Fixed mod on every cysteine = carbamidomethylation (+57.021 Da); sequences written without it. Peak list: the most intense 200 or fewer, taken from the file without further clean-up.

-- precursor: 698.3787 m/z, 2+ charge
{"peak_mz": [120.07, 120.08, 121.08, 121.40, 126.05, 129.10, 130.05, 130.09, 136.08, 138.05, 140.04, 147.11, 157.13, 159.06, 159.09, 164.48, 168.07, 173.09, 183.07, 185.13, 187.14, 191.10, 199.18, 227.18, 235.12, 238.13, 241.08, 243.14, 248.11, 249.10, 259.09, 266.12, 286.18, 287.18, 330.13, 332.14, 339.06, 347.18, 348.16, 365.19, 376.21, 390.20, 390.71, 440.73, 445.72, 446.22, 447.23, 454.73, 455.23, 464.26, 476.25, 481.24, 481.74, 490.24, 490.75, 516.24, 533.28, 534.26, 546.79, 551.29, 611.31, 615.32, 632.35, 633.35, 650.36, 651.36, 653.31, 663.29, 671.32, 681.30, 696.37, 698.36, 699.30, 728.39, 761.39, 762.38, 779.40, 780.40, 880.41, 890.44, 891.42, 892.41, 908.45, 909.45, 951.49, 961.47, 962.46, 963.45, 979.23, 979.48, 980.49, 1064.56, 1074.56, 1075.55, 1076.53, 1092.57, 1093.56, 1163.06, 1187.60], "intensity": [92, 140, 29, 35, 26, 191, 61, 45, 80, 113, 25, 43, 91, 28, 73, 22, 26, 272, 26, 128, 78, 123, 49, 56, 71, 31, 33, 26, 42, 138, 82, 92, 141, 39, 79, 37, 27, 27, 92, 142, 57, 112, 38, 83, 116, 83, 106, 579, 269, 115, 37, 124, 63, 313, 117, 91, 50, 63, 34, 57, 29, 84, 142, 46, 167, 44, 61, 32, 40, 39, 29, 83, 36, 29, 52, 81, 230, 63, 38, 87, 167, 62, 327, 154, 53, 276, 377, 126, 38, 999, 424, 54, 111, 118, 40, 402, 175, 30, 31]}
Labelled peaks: y1 +T at 120.07; y2 +A at 191.10; b2 +QH at 266.12; b3 +V at 365.19; b4 +V at 464.26; b5 +S at 551.29; b6 +V at 650.36; b7 +E at 779.40; b7^2+ at 390.20; b8 +E at 908.45; b8^2+ at 454.73; b9 +A at 979.48; b9^2+ at 490.24; b10 +L at 1092.57; b10^2+ at 546.79; y2-H2O at 173.09; y3-H2O at 286.18; y7-H2O at 728.39; b2-H2O at 248.11; b2-NH3 at 249.10; b3-H2O at 347.18; b3-NH3 at 348.16; b4-NH3 at 447.23; b5-H2O at 533.28; b5-NH3 at 534.26; b6-H2O at 632.35; b7-H2O at 761.39; b7-NH3 at 762.38; b8-H2O at 890.44; b8-NH3 at 891.42; b8-H2O^2+ at 445.72; b9-H2O at 961.47; b9-NH3 at 962.46; b9-H2O^2+ at 481.24; b10-H2O at 1074.56; b10-NH3 at 1075.55; a2 at 238.13; a9 at 951.49; internal AL-CO at 157.13; internal AL at 185.13; internal LL-CO at 199.18; internal LL at 227.18; internal EE-H2O at 241.08; internal EE at 259.09; internal EEA at 330.13; y3-H2O isotope at 287.18; b7^2+ isotope at 390.71; b8-H2O^2+ isotope at 446.22; b8^2+ isotope at 455.23; b9-H2O^2+ isotope at 481.74; b9^2+ isotope at 490.75; b6 isotope at 651.36; b7 isotope at 780.40; b8 isotope at 909.45; b9 isotope at 980.49
Best hit: QHVVSVEEALLAT 99%
Modified residues: none; Formula: C61H102N16O21; Calculated mass: 1394.7405 Da; Precursor mass error: +1.6 ppm; Cleavages seen: 11 of 12; Protein: Thrombospondin-1 (THBS1, P07996); Taxon: Homo sapiens; Observed mass: 1394.743 Da

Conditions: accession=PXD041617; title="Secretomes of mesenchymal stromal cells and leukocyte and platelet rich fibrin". This sample is of Homo sapiens origin. The digestion used trypsin. Spectra from LTQ Orbitrap Elite, fragmentation method HCD.